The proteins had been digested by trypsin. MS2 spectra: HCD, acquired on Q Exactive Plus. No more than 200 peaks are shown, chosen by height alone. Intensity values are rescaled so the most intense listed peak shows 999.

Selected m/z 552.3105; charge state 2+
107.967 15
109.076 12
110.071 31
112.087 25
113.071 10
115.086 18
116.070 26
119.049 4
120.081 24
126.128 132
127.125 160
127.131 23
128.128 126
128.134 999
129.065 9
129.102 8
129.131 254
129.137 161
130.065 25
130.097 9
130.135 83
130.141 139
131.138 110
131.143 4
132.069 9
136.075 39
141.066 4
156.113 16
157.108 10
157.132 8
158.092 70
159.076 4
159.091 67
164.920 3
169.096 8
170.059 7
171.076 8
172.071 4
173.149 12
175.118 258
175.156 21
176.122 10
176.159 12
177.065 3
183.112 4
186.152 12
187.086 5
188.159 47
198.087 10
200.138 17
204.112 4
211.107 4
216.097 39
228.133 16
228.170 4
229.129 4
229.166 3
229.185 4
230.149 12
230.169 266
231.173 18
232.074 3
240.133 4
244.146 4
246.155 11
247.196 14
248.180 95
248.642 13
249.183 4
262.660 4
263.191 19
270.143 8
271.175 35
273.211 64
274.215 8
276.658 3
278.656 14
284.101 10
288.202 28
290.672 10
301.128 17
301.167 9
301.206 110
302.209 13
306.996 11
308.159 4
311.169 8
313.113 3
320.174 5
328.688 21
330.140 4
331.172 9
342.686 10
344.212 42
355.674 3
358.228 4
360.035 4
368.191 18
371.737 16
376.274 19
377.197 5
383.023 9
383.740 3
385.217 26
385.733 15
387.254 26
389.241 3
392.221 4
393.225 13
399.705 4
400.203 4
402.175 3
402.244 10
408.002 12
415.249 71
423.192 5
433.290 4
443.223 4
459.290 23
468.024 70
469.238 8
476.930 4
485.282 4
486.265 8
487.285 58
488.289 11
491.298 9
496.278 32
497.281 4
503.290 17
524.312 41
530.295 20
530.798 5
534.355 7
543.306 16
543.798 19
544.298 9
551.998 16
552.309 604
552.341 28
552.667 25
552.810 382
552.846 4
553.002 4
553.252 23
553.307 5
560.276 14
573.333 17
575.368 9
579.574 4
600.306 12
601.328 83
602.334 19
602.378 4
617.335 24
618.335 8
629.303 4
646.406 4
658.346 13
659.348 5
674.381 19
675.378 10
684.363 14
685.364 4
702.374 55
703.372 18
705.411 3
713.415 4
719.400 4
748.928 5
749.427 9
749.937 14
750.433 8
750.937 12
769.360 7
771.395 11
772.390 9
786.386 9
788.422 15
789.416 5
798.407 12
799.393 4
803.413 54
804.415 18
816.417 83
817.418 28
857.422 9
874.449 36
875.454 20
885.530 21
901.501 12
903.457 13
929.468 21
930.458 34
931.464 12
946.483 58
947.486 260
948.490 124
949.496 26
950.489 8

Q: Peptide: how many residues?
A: Length: 7 residues.

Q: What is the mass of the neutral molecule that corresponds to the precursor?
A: 1102.606 Da [(m/z − 1.00728) × 2].

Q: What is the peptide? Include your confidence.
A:
1. (tmt)-AWNTNLR [0.99]

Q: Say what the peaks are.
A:
175.118 → y1 +R
288.202 → y2 +L
402.244 → y3 +N
503.290 → y4 +T
617.335 → y5 +N
803.413 → y6 +W
301.206 → b1 +(tmt)-A
487.285 → b2 +W
601.328 → b3 +N
702.374 → b4 +T
816.417 → b5 +N
157.108 → y1-18
158.092 → y1-17
271.175 → y2-17
385.217 → y3-17
485.282 → y4-18
486.265 → y4-17
600.306 → y5-17
786.386 → y6-17
684.363 → b4-18
798.407 → b5-18
799.393 → b5-17
273.211 → a1
459.290 → a2
573.333 → a3
674.381 → a4
788.422 → a5
543.306 → p-18^2+
543.798 → p-17^2+
552.309 → p^2+
330.140 → NTN internal
402.175 → WNT internal
443.223 → NTNL internal
112.087 → immonium R-17
159.091 → immonium W
230.169 → intact tag
126.128 → tag reporter
127.125 → tag reporter
127.131 → tag reporter
128.128 → tag reporter
128.134 → tag reporter
129.131 → tag reporter
129.137 → tag reporter
130.135 → tag reporter
130.141 → tag reporter
131.138 → tag reporter
131.143 → tag reporter
176.122 → y1 13C
231.173 → intact tag 13C
274.215 → a1 13C
302.209 → b1 13C
488.289 → b2 13C
544.298 → p-17^2+ 13C
552.810 → p^2+ 13C
602.334 → b3 13C
618.335 → y5 13C
685.364 → b4-18 13C
703.372 → b4 13C
804.415 → y6 13C
817.418 → b5 13C